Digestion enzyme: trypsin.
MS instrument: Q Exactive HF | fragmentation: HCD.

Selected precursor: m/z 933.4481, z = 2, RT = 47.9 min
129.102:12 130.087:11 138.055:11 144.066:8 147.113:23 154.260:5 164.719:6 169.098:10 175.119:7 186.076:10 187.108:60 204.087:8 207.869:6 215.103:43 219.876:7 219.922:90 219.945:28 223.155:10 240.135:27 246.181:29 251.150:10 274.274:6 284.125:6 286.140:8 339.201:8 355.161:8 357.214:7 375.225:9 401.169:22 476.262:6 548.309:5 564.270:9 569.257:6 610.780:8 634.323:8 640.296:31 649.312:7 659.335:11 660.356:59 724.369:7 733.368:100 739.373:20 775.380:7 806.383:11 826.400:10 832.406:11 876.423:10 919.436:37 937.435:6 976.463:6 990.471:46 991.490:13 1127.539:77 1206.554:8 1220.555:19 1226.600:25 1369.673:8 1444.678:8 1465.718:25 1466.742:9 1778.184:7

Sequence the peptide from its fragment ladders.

The precursor m/z of 933.4481 at charge 2+ translates to a neutral mass of 1864.882 Da.

y series (read from the C-terminus; start 19.018, water plus a proton):
y1 147.113: +128.095 = K
y2 246.181: +99.068 = V
y3 375.225: +129.044 = E
y(n) 660.356: +285.131 = a gap that fits E + R, or V + W (order open)
y(n) 775.380: +115.024 = a gap consistent with D
y(n) 832.406: +57.026 = G
y(n) 919.436: +87.030 = S
y(n) 990.471: +71.035 = A
y(n) 1127.539: +137.068 = H
y(n) 1226.600: +99.061 = V
y(n) 1465.718: +239.118 = a stretch of undetermined residues
Remaining mass between the last y ion and MH+: 400.17 = a stretch of undetermined residues

The b ladder begins at 1.007 (a proton) and is read from the N-terminus:
b2 215.103: +214.096 = a gap that fits D + V (order open)
b3 286.140: +71.037 = A
b4 401.169: +115.029 = D
b6 569.257: +168.088 = a gap that fits A + P (order open)
b7 640.296: +71.039 = A
b8 739.373: +99.077 = V
b9 876.423: +137.050 = H
b(n) 1206.554: +330.131 = a stretch of undetermined residues

These steps get as far as (214.096 Da)AD(168.088 Da)AVHASG(115.024 Da)(285.131 Da)EVK, leaving the gaps open.

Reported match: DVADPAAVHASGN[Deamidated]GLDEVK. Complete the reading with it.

214.096 Da is DV, whose residues add up to 214.095.
168.088 Da is PA, whose residues add up to 168.090.
115.024 Da is N[Deamidated], whose residues add up to 115.027.
285.131 Da is GLD, whose residues add up to 285.132.
Total: 1864.880 Da calculated, 1864.882 Da from the precursor.

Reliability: firm, 99%
Ions assigned:
147.11 y1
246.18 y2
375.23 y3
660.36 y6
775.38 y7
832.41 y8
919.44 y9
990.47 y10
1127.54 y11
564.27 y11 2+
1226.60 y12
1465.72 y15
733.37 y15 2+
826.40 y17 2+
215.10 b2
286.14 b3
401.17 b4
569.26 b6
640.30 b7
739.37 b8
876.42 b9
1206.55 b13
129.10 y1-H2O
130.09 y1-NH3
357.21 y3-H2O
724.37 y15-H2O 2+
187.11 a2
169.10 int(PA)
240.14 int(PAA)
284.13 int(ADP)
339.20 int(PAAV)
355.16 int(ADPA)
476.26 int(PAAVH)